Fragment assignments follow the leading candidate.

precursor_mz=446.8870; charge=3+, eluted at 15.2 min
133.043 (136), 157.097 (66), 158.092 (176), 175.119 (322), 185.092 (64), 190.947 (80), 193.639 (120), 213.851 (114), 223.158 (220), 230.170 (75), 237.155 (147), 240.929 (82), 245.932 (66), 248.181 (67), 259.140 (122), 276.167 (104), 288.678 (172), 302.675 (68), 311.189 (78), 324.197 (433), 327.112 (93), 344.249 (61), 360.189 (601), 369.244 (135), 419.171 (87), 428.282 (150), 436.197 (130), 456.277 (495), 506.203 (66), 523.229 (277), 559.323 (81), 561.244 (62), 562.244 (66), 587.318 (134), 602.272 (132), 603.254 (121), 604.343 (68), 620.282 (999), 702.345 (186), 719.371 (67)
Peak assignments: 175.119 -> y1 +R, 276.167 -> y2 +T, 436.197 -> y3 +C[Carbamidomethyl], 523.229 -> y4 +S, 620.282 -> y5 +P, 193.639 -> b1++ +[TMT6plex]-R, 237.155 -> b2++ +S, 604.343 -> b3 +M, 302.675 -> b3++, 719.371 -> b4 +D, 360.189 -> b4++, 158.092 -> y1-NH3, 259.140 -> y2-NH3, 419.171 -> y3-NH3, 506.203 -> y4-NH3, 602.272 -> y5-H2O, 603.254 -> y5-NH3, 456.277 -> b2-NH3, 587.318 -> b3-NH3, 702.345 -> b4-NH3, 157.097 -> int PS-CO, 185.092 -> int PS, 133.043 -> imm C(cam), 230.170 -> intact tag
Proposed peptide: [TMT6plex]-RSMDPSC[Carbamidomethyl]TR (confidence 0.99)
Mods: a TMT 6/10/11-plex tag on the N-terminus and carbamidomethylation on C7 | Calculated mass: 1337.6383 Da | Intensity explained: 71% | Cleavages seen: 8 of 8 | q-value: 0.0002 | Protein match: Myeloid-associated differentiation marker (Myadm, O35682) | Neutral mass: 1337.639 Da

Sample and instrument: Species of origin: Mus musculus. Recorded for this sample: run type: fraction series; material: hippocampus; time: 12 months of age; extract: RIPA-insoluble fraction (8 M urea, 2% SDS); tmt mix: wild type and N40K transgenic; fraction: 30. The protease here was trypsin. For these measurements the instrument was Q Exactive HF and fragmentation was done by HCD.